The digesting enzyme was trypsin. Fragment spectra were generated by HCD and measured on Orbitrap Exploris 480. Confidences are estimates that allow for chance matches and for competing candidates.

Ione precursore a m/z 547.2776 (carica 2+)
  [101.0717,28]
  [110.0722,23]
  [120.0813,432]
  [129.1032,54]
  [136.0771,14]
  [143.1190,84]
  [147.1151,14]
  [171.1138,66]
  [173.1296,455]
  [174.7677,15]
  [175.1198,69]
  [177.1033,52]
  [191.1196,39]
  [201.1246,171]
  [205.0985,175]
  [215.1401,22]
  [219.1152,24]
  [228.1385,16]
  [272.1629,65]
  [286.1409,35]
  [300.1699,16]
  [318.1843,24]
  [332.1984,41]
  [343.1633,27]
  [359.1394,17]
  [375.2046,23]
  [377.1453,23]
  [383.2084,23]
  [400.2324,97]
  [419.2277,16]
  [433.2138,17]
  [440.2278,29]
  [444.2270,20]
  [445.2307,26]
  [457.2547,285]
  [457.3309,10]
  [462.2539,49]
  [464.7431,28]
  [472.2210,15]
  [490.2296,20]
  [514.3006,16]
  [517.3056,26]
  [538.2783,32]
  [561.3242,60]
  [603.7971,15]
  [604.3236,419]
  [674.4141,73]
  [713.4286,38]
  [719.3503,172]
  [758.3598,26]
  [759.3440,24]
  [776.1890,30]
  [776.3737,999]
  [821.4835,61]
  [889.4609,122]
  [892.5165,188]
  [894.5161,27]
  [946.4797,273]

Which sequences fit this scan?
#1 FGIGDFGPGAR [0.99]

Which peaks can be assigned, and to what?
120.0813: Imm-F
143.1190: internal GI-CO
171.1138: internal GI
175.1198: y1+
177.1033: a2+
205.0985: b2+
286.1409: internal IGD
300.1699: b3-H2O+
318.1843: b3+
343.1633: internal GIGD
375.2046: b4+
377.1453: internal GDFG
383.2084: y4-NH3+
400.2324: y4+
433.2138: internal IGDF
440.2278: y5-NH3+
445.2307: y9++
457.2547: y5+
464.7431: y10-H2O++
472.2210: b5-H2O+
490.2296: b5+
538.2783: precursor-H2O++
604.3236: y6+
719.3503: y7+
758.3598: y8-H2O+
759.3440: y8-NH3+
776.3737: y8+
889.4609: y9+
946.4797: y10+
Apparently also in the isolation window: TVAFIVDVTK, charge 2, m/z 546.82; its peaks: y1+ 147.1151, b2+ 201.1246, b3+ 272.1629, y5+ 561.3242, y6+ 674.4141, y7+ 821.4835, y8+ 892.5165